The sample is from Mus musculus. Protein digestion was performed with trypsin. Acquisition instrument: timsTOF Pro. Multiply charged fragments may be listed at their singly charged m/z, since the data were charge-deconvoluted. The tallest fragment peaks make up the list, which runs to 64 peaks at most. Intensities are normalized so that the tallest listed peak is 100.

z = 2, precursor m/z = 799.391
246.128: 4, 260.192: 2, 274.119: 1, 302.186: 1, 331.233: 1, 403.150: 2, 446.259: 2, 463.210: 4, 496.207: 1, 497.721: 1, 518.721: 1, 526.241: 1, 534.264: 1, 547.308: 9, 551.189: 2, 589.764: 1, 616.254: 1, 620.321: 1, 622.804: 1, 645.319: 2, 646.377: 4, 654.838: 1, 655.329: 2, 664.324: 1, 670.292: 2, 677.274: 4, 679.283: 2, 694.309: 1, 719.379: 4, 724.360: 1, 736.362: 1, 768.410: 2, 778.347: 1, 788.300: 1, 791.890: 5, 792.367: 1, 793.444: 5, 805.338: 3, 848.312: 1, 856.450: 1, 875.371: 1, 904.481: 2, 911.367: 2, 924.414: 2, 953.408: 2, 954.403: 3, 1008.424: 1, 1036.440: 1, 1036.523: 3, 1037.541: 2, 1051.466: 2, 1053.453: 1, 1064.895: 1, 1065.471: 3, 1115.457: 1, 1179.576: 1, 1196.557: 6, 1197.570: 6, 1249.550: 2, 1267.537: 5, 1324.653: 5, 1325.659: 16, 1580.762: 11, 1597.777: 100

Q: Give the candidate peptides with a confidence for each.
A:
1. C(+57.02)IKC(+57.02)DQFVTDALK (99%)

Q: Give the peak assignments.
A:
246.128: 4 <a2>, 260.192: 2 <y2>, 274.119: 1 <b2>, 302.186: 1 <?>, 331.233: 1 <y3>, 403.150: 2 <?>, 446.259: 2 <y4>, 463.210: 4 <?>, 496.207: 1 <?>, 497.721: 1 <?>, 518.721: 1 <?>, 526.241: 1 <b8²⁺>, 534.264: 1 <?>, 547.308: 9 <y5>, 551.189: 2 <internal C(+57.02)DQF>, 589.764: 1 <?>, 616.254: 1 <?>, 620.321: 1 <?>, 622.804: 1 <?>, 645.319: 2 <?>, 646.377: 4 <y6>, 654.838: 1 <?>, 655.329: 2 <?>, 664.324: 1 <?>, 670.292: 2 <?>, 677.274: 4 <b5>, 679.283: 2 <?>, 694.309: 1 <?>, 719.379: 4 <y12²⁺>, 724.360: 1 <?>, 736.362: 1 <?>, 768.410: 2 <?>, 778.347: 1 <?>, 788.300: 1 <b6-NH3>, 791.890: 5 <?>, 792.367: 1 <?>, 793.444: 5 <y7>, 805.338: 3 <b6>, 848.312: 1 <?>, 856.450: 1 <?>, 875.371: 1 <?>, 904.481: 2 <y8-NH3>, 911.367: 2 <?>, 924.414: 2 <?>, 953.408: 2 <?>, 954.403: 3 <?>, 1008.424: 1 <?>, 1036.440: 1 <?>, 1036.523: 3 <y9>, 1037.541: 2 <?>, 1051.466: 2 <b8>, 1053.453: 1 <?>, 1064.895: 1 <?>, 1065.471: 3 <?>, 1115.457: 1 <?>, 1179.576: 1 <?>, 1196.557: 6 <y10>, 1197.570: 6 <y10 isotope>, 1249.550: 2 <b10-H2O>, 1267.537: 5 <b10>, 1324.653: 5 <y11>, 1325.659: 16 <?>, 1580.762: 11 <?>, 1597.777: 100 <precursor>

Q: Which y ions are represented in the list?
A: y2, y3, y4, y5, y6, y7, y9, y10, y11 and y12.

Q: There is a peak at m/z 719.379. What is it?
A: m/z 719.379, ion y12²⁺, the last 12 residues (IKCDQFVTDALK), charge 2+.

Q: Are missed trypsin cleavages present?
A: The count is 1, after K3.

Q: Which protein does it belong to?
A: Izumo sperm-egg fusion protein 1 (Izumo1, Q9D9J7), residues 22 to 34.